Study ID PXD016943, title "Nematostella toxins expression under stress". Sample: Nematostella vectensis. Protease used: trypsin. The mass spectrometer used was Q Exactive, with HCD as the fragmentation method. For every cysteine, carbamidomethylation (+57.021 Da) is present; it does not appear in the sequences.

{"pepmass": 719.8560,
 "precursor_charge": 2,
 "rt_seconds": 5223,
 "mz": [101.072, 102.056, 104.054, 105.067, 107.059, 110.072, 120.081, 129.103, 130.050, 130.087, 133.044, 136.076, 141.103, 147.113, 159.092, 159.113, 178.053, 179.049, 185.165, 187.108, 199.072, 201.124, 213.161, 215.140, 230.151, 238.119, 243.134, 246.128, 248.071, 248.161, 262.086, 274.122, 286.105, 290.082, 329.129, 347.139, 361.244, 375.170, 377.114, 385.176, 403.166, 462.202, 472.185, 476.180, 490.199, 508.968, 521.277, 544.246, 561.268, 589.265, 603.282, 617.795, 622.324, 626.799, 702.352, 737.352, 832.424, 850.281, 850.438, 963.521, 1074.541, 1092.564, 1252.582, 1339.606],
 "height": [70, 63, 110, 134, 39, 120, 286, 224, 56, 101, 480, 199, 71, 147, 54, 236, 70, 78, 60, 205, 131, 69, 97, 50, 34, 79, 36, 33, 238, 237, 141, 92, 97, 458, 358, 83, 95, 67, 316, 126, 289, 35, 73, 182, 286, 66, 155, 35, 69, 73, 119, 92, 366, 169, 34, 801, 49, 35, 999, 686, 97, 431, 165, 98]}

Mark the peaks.
147.113 y1
248.161 y2
361.244 y3
521.277 y4
622.324 y5
737.352 y6
850.438 y7
963.521 y8
1092.564 y9
1252.582 y10
626.799 y10++
187.108 b2
347.139 b3
476.180 b4
589.265 b5
702.352 b6
129.103 y1-H2O
130.087 y1-NH3
230.151 y2-H2O
832.424 y7-H2O
1074.541 y9-H2O
617.795 y10-H2O++
329.129 b3-H2O
159.113 a2
561.268 a5
215.140 internal LT
243.134 internal EL
246.128 internal CL-CO
248.071 internal SC
262.086 internal TC
274.122 internal CL
290.082 internal CE
375.170 internal TCL
377.114 internal SCE
403.166 internal CEL
490.199 internal SCEL
102.056 immonium E
133.044 immonium C(cam)

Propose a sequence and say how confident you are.
VSCELLDTCLTK
Match probability: 99%

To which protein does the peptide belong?
PPM-type phosphatase domain-containing protein (NEMVEDRAFT_v1g213347, A7SJS2), residues 270 to 281.

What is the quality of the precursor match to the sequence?
The error is +9.1 ppm relative to the theoretical m/z of 719.8495.

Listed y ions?
y1, y2, y3, y4, y5, y6, y7, y8, y9 and y10.

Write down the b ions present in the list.
b2, b3, b4, b5 and b6.